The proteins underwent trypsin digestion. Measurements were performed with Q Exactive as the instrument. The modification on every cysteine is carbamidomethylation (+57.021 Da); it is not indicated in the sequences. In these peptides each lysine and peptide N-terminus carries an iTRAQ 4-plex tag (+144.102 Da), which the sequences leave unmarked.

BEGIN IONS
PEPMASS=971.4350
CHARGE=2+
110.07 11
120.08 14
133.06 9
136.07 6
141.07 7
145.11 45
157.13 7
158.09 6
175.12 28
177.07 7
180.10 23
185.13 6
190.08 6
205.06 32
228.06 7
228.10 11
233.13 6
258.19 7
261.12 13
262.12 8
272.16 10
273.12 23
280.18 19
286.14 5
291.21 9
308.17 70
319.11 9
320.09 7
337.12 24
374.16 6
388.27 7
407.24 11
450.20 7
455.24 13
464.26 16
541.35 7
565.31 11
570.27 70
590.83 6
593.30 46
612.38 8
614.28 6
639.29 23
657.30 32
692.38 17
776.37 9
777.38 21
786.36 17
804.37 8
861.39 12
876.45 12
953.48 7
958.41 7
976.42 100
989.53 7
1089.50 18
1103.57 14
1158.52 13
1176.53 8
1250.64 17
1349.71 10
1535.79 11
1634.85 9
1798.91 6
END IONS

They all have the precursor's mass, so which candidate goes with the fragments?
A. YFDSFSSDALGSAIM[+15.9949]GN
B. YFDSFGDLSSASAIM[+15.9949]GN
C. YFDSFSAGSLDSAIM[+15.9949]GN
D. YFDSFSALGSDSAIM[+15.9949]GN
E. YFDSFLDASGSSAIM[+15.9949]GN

B, namely YFDSFGDLSSASAIM[+15.9949]GN.

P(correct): 99%
Fragment annotation: 976.42 [b7] | 570.27 [b3] | 308.17 [b1] | 145.11 [cleaved tag] | 657.30 [b4] | 205.06 [internal M[+15.9949]G] | 337.12 [y3] | 639.29 [b4-H2O] | 273.12 [y3-CH4SO] | 280.18 [a1] | 1089.50 [b8] | 786.36 [b5-H2O] | 120.08 [Imm-F] | 1158.52 [b9-H2O] | 261.12 [internal IM[+15.9949]] | 455.24 [b2] | 861.39 [b6] | 272.16 [internal SAI] | 133.06 [y1] | 319.11 [y3-H2O] | 776.37 [a5] | 804.37 [b5] | 1176.53 [b9] | 320.09 [y3-NH3] | 157.13 [internal AI-CO] | 958.41 [b7-H2O] | 450.20 [y4] | 177.07 [internal M[+15.9949]G-CO] | 136.07 [Imm-Y] | 190.08 [y2] | 185.13 [internal AI] | 286.14 [internal GDL]